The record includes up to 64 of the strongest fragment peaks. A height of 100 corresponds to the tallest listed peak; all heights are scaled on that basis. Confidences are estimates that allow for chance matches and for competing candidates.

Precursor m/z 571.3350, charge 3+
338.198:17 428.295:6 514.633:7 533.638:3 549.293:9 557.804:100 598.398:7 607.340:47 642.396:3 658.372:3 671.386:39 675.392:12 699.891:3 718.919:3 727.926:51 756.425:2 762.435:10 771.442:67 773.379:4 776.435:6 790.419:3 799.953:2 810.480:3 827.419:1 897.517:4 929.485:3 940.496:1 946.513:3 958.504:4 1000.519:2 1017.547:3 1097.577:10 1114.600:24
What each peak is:
m/z 675.39: y(6)
m/z 338.20: y(6)^2
m/z 790.42: y(7) +D
m/z 946.51: y(9) +GV
m/z 1017.55: y(10) +A
m/z 1114.60: y(11) +P
m/z 557.80: y(11)^2
m/z 607.34: y(12)^2 +V
m/z 671.39: y(13)^2 +K
m/z 727.93: y(14)^2 +L
m/z 771.44: y(15)^2 +S
m/z 514.63: y(15)^3
m/z 598.40: b(5)
m/z 658.37: y(6)-NH3
m/z 929.49: y(9)-NH3
m/z 1000.52: y(10)-NH3
m/z 1097.58: y(11)-NH3
m/z 549.29: y(11)-NH3^2
m/z 718.92: y(14)-H2O^2
m/z 762.44: y(15)-H2O^2
Peptide call: [+57.0215]-ISLKVPAGVDSGSRLR [favoured, 70%]

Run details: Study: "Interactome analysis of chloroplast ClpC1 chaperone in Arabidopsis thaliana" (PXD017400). The analysed material came from Arabidopsis thaliana. Recorded for this sample: material: rosette leaf, StrepTactin affinity eluate. Digested with trypsin. Run on Q Exactive.